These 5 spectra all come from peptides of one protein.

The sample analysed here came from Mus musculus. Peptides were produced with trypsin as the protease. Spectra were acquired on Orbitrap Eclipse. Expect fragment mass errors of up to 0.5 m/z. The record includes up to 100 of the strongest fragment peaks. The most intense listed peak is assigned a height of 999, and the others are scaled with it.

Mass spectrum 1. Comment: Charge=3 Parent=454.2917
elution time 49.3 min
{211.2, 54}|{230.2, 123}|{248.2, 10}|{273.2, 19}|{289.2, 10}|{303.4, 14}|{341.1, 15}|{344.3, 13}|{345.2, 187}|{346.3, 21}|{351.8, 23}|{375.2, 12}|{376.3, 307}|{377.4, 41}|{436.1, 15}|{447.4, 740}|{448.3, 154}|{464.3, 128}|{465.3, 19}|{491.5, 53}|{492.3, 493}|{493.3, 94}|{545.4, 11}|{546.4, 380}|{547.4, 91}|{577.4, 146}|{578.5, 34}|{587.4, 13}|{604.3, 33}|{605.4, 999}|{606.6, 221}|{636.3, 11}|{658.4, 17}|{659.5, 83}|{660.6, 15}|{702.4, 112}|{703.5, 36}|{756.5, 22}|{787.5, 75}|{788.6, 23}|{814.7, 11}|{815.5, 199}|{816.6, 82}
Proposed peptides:
  [TMT6plex]-DFLPLVAK[TMT6plex] | 99%
Peaks accounted for:
  376.3 y1
  447.4 y2
  546.4 y3
  659.5 y4
  756.5 y5
  345.2 b1
  492.3 b2
  605.4 b3
  702.4 b4
  351.8 b4++
  815.5 b5
  464.3 a2
  577.4 a3
  377.4 y1 13C
  448.3 y2 13C
  547.4 y3 13C
  606.6 b3 13C
  660.6 y4 13C
  703.5 b4 13C
  816.6 b5 13C

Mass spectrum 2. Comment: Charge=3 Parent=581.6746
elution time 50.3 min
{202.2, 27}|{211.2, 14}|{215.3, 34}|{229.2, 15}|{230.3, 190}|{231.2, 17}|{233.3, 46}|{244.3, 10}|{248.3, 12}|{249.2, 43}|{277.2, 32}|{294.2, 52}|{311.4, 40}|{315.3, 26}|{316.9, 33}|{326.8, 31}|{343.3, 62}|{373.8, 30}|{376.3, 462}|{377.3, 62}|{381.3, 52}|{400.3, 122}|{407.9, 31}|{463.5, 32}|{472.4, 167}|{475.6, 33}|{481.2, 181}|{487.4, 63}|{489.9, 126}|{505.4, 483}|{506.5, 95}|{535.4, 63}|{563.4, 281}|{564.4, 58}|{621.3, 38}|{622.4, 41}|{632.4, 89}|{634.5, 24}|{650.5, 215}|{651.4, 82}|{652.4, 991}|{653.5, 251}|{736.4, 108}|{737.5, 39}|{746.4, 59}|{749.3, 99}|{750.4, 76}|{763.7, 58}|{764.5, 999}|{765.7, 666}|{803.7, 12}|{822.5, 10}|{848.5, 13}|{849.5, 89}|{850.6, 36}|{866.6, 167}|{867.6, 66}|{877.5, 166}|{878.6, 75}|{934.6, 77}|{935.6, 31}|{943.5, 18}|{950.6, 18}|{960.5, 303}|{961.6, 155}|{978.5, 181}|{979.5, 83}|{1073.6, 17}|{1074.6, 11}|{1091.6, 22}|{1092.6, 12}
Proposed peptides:
  [TMT6plex]-LGYSNITIFEK[TMT6plex] | 99%
Peaks accounted for:
  376.3 y1
  505.4 y2
  652.4 y3
  326.8 y3++
  866.6 y5
  343.3 b1
  400.3 b2
  563.4 b3
  650.5 b4
  764.5 b5
  877.5 b6
  978.5 b7
  489.9 b7++
  1091.6 b8
  487.4 y2-H2O
  634.5 y3-H2O
  632.4 b4-H2O
  746.4 b5-H2O
  373.8 b5-H2O++
  960.5 b7-H2O
  315.3 a1
  535.4 a3
  622.4 a4
  849.5 y5-NH3 or a6
  377.3 y1 13C
  506.5 y2 13C
  564.4 b3 13C
  651.4 b4 13C
  653.5 y3 13C
  867.6 y5 13C
  878.6 b6 13C
  961.6 b7-H2O 13C
  979.5 b7 13C
  1092.6 b8 13C

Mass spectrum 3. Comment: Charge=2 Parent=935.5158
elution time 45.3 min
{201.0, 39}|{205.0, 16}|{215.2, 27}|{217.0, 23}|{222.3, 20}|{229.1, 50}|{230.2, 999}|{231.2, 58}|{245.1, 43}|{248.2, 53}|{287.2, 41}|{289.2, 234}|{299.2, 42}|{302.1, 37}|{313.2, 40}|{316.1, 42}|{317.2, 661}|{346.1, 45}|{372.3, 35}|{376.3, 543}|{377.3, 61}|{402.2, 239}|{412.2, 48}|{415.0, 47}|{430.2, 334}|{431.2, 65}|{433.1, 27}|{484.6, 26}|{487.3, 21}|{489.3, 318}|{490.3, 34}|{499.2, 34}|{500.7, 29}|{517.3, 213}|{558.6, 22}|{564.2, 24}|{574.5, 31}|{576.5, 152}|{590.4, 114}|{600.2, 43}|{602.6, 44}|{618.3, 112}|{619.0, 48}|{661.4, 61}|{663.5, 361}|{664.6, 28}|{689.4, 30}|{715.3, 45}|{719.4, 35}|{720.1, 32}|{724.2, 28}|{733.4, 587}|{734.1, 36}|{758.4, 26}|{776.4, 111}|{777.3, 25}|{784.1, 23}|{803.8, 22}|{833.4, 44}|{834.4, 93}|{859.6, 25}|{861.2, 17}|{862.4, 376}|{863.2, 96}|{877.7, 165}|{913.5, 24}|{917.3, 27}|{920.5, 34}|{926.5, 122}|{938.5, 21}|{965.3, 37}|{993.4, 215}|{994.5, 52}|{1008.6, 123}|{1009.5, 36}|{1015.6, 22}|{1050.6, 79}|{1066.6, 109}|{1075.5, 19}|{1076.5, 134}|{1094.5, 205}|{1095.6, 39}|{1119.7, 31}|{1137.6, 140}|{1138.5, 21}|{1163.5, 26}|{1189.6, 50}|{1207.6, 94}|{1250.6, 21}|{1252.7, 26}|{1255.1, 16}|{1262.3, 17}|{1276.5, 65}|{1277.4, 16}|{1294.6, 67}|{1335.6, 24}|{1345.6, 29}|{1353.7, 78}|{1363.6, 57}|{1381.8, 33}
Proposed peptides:
  [TMT6plex]-SLSTDEMTLSSLK[TMT6plex] | 99%
Peaks accounted for:
  376.3 y1
  576.5 y3
  663.5 y4
  776.4 y5
  877.7 y6
  1008.6 y7
  1137.6 y8
  1252.7 y9
  317.2 b1
  430.2 b2
  517.3 b3
  618.3 b4
  733.4 b5
  862.4 b6
  993.4 b7
  1094.5 b8
  1207.6 b9
  1294.6 b10
  1381.8 b11
  859.6 y6-H2O
  1119.7 y8-H2O
  715.3 b5-H2O
  1076.5 b8-H2O
  1189.6 b9-H2O
  1363.6 b11-H2O
  289.2 a1
  402.2 a2
  590.4 a4
  834.4 a6
  1066.6 a8
  489.3 a3 or y2
  926.5 prec-H2O++
  377.3 y1 13C
  431.2 b2 13C
  664.6 y4 13C
  777.3 y5 13C
  994.5 b7 13C
  1009.5 y7 13C
  1095.6 b8 13C
  1138.5 y8 13C

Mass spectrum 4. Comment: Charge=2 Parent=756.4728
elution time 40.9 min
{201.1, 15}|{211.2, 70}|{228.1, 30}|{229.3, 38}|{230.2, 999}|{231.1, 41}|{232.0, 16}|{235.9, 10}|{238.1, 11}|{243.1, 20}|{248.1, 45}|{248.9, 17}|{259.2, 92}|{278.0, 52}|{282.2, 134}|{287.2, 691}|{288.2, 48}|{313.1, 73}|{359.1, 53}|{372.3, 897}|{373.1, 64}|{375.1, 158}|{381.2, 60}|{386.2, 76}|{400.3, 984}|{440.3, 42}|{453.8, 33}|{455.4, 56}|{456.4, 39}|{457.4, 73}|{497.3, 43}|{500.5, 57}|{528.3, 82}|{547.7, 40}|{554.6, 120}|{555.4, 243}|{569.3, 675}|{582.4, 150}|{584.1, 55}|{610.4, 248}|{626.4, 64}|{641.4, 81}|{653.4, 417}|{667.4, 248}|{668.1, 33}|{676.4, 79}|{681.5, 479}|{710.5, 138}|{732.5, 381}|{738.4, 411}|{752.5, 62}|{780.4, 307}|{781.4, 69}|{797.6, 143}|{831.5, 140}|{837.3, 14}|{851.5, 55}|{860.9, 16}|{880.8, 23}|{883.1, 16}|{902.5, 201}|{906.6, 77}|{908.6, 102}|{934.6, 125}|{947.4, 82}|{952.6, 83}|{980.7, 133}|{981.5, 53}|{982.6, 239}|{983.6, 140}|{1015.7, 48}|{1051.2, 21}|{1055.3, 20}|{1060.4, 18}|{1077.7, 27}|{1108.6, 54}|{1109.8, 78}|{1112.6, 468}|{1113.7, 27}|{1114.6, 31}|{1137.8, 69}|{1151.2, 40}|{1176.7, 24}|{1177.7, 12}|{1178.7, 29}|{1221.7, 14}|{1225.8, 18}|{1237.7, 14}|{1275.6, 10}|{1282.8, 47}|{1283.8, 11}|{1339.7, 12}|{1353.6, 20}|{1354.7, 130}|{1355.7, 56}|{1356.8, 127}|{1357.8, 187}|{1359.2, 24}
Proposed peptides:
  [TMT6plex]-GLPLAVK[TMT6plex]PVC[Carbamidomethyl] | 99%
Peaks accounted for:
  278.0 y2
  375.1 y3
  732.5 y4
  831.5 y5
  902.5 y6
  1015.7 y7
  1112.6 y8
  287.2 b1
  400.3 b2
  497.3 b3
  610.4 b4
  681.5 b5
  780.4 b6
  1137.8 b7
  569.3 b7++
  667.4 b9++
  259.2 a1
  372.3 a2
  582.4 a4
  752.5 a6
  1109.8 a7
  781.4 b6 13C
  1113.7 y8 13C

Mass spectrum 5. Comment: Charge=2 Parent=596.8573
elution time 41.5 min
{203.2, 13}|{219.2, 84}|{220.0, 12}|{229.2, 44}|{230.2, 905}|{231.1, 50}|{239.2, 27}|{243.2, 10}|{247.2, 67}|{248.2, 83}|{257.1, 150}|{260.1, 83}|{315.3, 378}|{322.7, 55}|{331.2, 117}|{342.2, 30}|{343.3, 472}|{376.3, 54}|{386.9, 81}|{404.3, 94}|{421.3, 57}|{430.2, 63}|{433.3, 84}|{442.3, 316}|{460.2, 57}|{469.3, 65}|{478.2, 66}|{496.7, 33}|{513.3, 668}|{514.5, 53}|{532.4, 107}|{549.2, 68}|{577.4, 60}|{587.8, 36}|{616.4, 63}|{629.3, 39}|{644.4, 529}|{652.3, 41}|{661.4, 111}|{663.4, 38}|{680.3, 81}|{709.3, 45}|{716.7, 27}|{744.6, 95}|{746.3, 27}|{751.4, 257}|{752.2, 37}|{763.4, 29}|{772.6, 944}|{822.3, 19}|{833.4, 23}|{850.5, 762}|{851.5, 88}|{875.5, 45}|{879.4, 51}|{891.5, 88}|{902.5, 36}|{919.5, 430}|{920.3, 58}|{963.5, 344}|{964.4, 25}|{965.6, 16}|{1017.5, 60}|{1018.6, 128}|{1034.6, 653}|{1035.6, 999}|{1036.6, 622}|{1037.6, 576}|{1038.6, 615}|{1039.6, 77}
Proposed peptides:
  [TMT6plex]-IVAMQFVR | 99%
Peaks accounted for:
  421.3 y3
  680.3 y5
  751.4 y6
  376.3 y6++
  850.5 y7
  343.3 b1
  442.3 b2
  513.3 b3
  644.4 b4
  772.6 b5
  919.5 b6
  1018.6 b7
  257.1 y2-NH3
  404.3 y3-NH3
  663.4 y5-NH3
  833.4 y7-NH3
  902.5 b6-NH3
  315.3 a1
  616.4 a4
  891.5 a6
  587.8 prec-H2O++
  514.5 b3 13C
  752.2 y6 13C
  851.5 y7 13C
  920.3 b6 13C

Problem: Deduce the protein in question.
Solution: Dihydropyrimidine dehydrogenase [NADP(+)] (Dpyd, Q8CHR6).

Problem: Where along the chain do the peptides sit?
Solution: LGYSNITIFEK (209-219), SLSTDEMTLSSLK (260-272), DFLPLVAK (308-315), IVAMQFVR (403-410), GLPLAVKPVC (1016-1025).

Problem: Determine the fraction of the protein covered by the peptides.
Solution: Of the 1025 residues in the protein, the peptides cover 50, or 5%.